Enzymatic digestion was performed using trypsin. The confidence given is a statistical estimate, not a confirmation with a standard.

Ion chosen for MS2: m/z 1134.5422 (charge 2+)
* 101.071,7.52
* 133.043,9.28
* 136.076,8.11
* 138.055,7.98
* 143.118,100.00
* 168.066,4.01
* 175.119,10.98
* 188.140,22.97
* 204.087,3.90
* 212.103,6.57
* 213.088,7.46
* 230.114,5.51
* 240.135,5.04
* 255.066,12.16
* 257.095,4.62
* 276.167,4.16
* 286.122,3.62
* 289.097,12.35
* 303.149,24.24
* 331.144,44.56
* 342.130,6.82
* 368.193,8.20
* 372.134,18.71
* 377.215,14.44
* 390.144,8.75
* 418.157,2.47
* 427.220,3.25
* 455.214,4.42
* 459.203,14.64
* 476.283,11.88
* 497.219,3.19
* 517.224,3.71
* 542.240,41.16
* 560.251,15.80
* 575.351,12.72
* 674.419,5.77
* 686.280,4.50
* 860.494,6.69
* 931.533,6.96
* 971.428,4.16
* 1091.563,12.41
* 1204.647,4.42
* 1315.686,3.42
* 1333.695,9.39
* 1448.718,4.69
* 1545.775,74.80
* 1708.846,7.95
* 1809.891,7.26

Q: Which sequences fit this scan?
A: [Carbamidomethyl]-IC[Carbamidomethyl]QTYPDEIC[Carbamidomethyl]AWVVVTTR
Reliability: 0.90

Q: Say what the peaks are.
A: {"Q immonium": 101.071, "C(cam) immonium": 133.043, "Y immonium": 136.076, "a1+": 143.118, "y1+": 175.119, "internal QT-H2O": 212.103, "internal PD": 213.088, "internal QT": 230.114, "y2+": 276.167, "internal C[Carbamidomethyl]Q": 289.097, "a2+": 303.149, "b2+": 331.144, "internal PDE": 342.130, "internal C[Carbamidomethyl]QT-H2O": 372.134, "y3+": 377.215, "internal C[Carbamidomethyl]QT": 390.144, "internal C[Carbamidomethyl]AW": 418.157, "internal PDEI": 455.214, "b3+": 459.203, "y4+": 476.283, "internal C[Carbamidomethyl]AWV": 517.224, "b4-H2O+": 542.240, "b4+": 560.251, "y5+": 575.351, "y6+": 674.419, "internal PDEIC[Carbamidomethyl]A": 686.280, "y7+": 860.494, "y8+": 931.533, "y9+": 1091.563, "y10+": 1204.647, "y11-H2O+": 1315.686, "y11+": 1333.695, "y12+": 1448.718, "y13+": 1545.775, "y14+": 1708.846, "y15+": 1809.891}

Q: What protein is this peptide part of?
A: Urinary protein 1 (P81827), residues 42 to 59 (not unique: other genes encoding it, 3).

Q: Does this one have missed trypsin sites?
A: No site was missed.